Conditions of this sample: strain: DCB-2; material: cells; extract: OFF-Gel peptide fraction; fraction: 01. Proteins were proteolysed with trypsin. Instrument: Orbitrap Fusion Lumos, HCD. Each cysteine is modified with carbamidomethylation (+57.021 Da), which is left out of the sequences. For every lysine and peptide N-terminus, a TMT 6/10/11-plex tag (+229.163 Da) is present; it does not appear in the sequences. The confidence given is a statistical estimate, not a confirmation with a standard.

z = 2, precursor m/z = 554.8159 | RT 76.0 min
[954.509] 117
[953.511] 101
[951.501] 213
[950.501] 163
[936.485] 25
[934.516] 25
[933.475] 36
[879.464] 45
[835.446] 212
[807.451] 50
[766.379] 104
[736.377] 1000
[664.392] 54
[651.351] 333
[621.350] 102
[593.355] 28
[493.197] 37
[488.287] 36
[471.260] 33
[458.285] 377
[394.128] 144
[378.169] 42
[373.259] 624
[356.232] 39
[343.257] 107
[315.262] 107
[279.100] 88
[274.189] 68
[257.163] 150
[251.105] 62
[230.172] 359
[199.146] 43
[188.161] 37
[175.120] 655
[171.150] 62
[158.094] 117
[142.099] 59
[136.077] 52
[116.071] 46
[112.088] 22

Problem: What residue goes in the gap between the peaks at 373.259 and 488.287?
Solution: The step is 115.028; aspartate (D) has residue mass 115.027 and matches it.

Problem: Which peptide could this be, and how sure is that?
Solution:
1) IDYDVVR (99%)

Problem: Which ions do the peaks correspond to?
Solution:
imm. R-17 112.088
imm. Y 136.077
y(1)-17 158.094
internal VV-28 171.150
y(1) 175.120
internal VV 199.146
tag ion 230.172
internal DY-28 251.105
y(2)-17 257.163
y(2) 274.189
internal DY 279.100
a(1) 315.262
b(1) 343.257
y(3)-17 356.232
y(3) 373.259
internal YDV 378.169
internal DYD 394.128
b(2) 458.285
y(4)-17 471.260
y(4) 488.287
internal DYDV 493.197
a(3) 593.355
b(3) 621.350
y(5) 651.351
b(4) 736.377
y(6) 766.379
a(5) 807.451
b(5) 835.446
b(6) 934.516

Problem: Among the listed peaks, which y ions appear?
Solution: y1, y2, y3, y4, y5 and y6.

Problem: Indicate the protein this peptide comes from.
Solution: Serine hydroxymethyltransferase (glyA, B8FZ69), residues 154 to 160.